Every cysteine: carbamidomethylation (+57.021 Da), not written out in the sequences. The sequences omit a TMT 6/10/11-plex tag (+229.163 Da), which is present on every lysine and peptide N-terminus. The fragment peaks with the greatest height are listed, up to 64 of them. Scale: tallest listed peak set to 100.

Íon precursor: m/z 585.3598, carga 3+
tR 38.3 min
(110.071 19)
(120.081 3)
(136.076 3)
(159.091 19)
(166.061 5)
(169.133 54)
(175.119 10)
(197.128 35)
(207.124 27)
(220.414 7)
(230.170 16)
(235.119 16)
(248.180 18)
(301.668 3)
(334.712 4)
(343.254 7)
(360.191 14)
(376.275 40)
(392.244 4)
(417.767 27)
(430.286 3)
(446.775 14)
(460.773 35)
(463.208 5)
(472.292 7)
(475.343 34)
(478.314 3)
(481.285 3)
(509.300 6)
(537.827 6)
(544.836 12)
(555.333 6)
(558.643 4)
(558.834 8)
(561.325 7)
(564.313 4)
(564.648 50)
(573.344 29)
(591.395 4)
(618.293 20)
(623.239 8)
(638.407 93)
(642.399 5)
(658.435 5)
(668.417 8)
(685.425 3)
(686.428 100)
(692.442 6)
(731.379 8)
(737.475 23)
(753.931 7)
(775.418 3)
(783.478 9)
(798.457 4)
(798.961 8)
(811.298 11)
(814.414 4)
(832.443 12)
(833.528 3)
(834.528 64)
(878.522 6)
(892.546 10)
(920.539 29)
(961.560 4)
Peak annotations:
110.07 Imm-H
136.08 Imm-Y
169.13 internal-PV-28
197.13 internal-PV
207.12 internal-PH-28
230.17 whole tag
235.12 internal-PH
343.25 b1
360.19 internal-PVY
376.28 y1
417.77 y5^2
460.77 b6^2
472.29 b2
475.34 y2
509.30 b7^2
555.33 b3-18
558.83 b8^2
573.34 b3
638.41 y3
658.44 a4
668.42 b4-18
686.43 b4
737.48 y4
783.48 b5
834.53 y5
892.55 a6
920.54 b6
Putative peptide: LETLPHPVYVK [confident]
Mods: only the fixed ones | Error: +1.8 ppm | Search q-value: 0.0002 | Neutral mass: 1753.058 Da | Order not shown by the fragments: none

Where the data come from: The sample was prepared from Oceanidesulfovibrio marinus. Sample conditions: run type: fraction series; strain: CS1; material: cells. The protease here was trypsin. Spectra were acquired by HCD fragmentation; the instrument was Q Exactive Plus.